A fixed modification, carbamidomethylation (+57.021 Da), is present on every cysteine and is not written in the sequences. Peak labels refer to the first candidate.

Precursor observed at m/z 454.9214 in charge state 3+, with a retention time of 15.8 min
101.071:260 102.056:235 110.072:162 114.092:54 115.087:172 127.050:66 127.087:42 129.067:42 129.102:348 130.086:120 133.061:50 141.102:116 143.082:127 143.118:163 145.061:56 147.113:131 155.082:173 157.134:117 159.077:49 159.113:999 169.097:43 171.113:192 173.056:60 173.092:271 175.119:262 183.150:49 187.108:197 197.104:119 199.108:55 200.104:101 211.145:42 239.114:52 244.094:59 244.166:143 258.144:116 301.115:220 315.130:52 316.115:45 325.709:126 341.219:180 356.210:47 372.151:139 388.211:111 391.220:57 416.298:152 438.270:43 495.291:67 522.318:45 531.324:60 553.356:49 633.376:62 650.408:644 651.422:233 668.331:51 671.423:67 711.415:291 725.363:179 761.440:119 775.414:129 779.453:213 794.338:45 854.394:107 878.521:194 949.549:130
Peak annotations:
| m/z | ion |
|---|---|
| 147.113 | y1 |
| 416.298 | y3 |
| 553.356 | y4 |
| 650.408 | y5 |
| 325.709 | y5++ |
| 779.453 | y6 |
| 878.521 | y7 |
| 949.549 | y8 |
| 171.113 | b2 |
| 129.102 | y1-H2O |
| 130.086 | y1-NH3 |
| 761.440 | y6-H2O |
| 143.118 | a2 |
| 258.144 | a3 |
| 301.115 | int GDQ |
| 315.130 | int DQA |
| 372.151 | int GDQA |
| 391.220 | int PHR |
| 101.071 | immonium Q |
| 102.056 | immonium E |
| 110.072 | immonium H |
Proposed sequence: LGDQAVEPHRIK, 99%
PTMs: none; Chemical formula: C59H99N19O18; Calculated mass: 1361.7415 Da; Precursor mass error: +0.6 ppm; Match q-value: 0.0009; Source protein: Energy-dependent translational throttle protein EttA (ettA, A0A1I7NWI9); Location: 535-546; Neutral mass: 1361.742 Da; Order taken from the database: L1-G2, D3-Q4, R10-I11

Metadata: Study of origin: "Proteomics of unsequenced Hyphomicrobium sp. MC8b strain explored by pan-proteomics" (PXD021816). Sample species: Hyphomicrobium sp. MC8b. The sample: strain: MC8b; material: cells; medium: mineral minimal medium; time: exponential phase; genome: PRJEB40967. The sample was digested using trypsin. Spectra from Q Exactive HF.